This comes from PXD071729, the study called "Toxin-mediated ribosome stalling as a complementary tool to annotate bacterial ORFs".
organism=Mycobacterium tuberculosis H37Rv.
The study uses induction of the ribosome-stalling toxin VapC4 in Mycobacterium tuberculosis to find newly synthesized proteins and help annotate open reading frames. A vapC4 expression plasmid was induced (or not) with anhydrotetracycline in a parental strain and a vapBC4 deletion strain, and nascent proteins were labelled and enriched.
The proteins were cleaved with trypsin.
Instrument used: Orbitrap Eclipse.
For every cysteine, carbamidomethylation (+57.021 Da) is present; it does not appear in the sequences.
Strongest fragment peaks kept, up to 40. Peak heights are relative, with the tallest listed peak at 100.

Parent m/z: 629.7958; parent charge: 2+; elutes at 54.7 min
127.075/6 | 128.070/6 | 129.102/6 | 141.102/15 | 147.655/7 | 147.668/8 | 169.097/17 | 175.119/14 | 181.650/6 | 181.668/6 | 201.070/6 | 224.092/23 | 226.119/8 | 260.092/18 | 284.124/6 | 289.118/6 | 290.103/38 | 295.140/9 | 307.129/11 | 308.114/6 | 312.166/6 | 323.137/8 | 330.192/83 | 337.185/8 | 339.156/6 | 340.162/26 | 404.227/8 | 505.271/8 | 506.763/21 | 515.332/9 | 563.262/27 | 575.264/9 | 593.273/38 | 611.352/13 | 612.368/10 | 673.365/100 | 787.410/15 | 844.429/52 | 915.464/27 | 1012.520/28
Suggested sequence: MDPAGNPATGTAR - 99%
Mods: none
Formula: C50H83N17O19S
Error: -0.1 ppm
Explained intensity: 45%
From protein: Pyridoxal 5'-phosphate synthase subunit PdxS (pdxS, P9WII9)
Protein positions: 1-13
Species: Mycobacterium tuberculosis
Order not shown by the fragments: M1-D2, P7-A8, G10-A12
Assignments: 175.119: y1 | 404.227: y4 | 505.271: y5 | 673.365: y7 | 337.185: y7^2 | 787.410: y8 | 844.429: y9 | 915.464: y10 | 1012.520: y11 | 506.763: y11^2 | 226.119: int. PAG | 284.124: int. DPA | 340.162: int. PAGN